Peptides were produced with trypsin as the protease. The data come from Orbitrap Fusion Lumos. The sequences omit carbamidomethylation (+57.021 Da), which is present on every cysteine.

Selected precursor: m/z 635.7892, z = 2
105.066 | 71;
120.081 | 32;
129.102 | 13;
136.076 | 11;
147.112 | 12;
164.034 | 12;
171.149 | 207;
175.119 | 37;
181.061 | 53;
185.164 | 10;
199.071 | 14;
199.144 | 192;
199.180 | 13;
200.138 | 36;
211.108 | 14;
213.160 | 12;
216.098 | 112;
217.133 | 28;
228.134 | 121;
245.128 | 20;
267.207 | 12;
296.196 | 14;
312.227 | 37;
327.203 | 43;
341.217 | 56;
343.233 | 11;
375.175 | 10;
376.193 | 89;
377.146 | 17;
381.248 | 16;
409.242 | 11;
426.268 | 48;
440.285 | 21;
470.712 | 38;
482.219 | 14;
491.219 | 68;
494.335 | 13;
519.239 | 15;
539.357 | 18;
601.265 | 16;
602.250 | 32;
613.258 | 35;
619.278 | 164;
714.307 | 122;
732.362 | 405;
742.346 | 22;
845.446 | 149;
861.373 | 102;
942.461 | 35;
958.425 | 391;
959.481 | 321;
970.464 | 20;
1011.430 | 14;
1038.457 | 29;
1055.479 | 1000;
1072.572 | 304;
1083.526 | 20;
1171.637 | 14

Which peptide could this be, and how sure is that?
SQPPFTMCFR
Confidence: very strong, 99%
Not ruled out: none

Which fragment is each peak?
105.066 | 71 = ?;
120.081 | 32 = immonium F;
129.102 | 13 = ?;
136.076 | 11 = ?;
147.112 | 12 = ?;
164.034 | 12 = ?;
171.149 | 207 = ?;
175.119 | 37 = y1+;
181.061 | 53 = ?;
185.164 | 10 = ?;
199.071 | 14 = b2-NH3+;
199.144 | 192 = ?;
199.180 | 13 = ?;
200.138 | 36 = ?;
211.108 | 14 = ?;
213.160 | 12 = ?;
216.098 | 112 = b2+;
217.133 | 28 = int. PF-CO;
228.134 | 121 = ?;
245.128 | 20 = int. PF;
267.207 | 12 = ?;
296.196 | 14 = ?;
312.227 | 37 = ?;
327.203 | 43 = ?;
341.217 | 56 = ?;
343.233 | 11 = ?;
375.175 | 10 = ?;
376.193 | 89 = ?;
377.146 | 17 = ?;
381.248 | 16 = ?;
409.242 | 11 = ?;
426.268 | 48 = ?;
440.285 | 21 = ?;
470.712 | 38 = y7-H2O++;
482.219 | 14 = y3+;
491.219 | 68 = ?;
494.335 | 13 = ?;
519.239 | 15 = y8-H2O++;
539.357 | 18 = ?;
601.265 | 16 = ?;
602.250 | 32 = ?;
613.258 | 35 = y4+;
619.278 | 164 = ?;
714.307 | 122 = y5+;
732.362 | 405 = ?;
742.346 | 22 = ?;
845.446 | 149 = ?;
861.373 | 102 = y6+;
942.461 | 35 = ?;
958.425 | 391 = y7+;
959.481 | 321 = ?;
970.464 | 20 = ?;
1011.430 | 14 = ?;
1038.457 | 29 = y8-NH3+;
1055.479 | 1000 = y8+;
1072.572 | 304 = ?;
1083.526 | 20 = ?;
1171.637 | 14 = ?
Likely also present: VVLNILQDSNR (2+, m/z 635.86): b2+ 199.14, b3+ 312.23, y3+ 376.19, b4+ 426.27, y4+ 491.22, b5+ 539.36, y5+ 619.28, y6+ 732.36, y7+ 845.45, y9+ 1072.57, y10+ 1171.64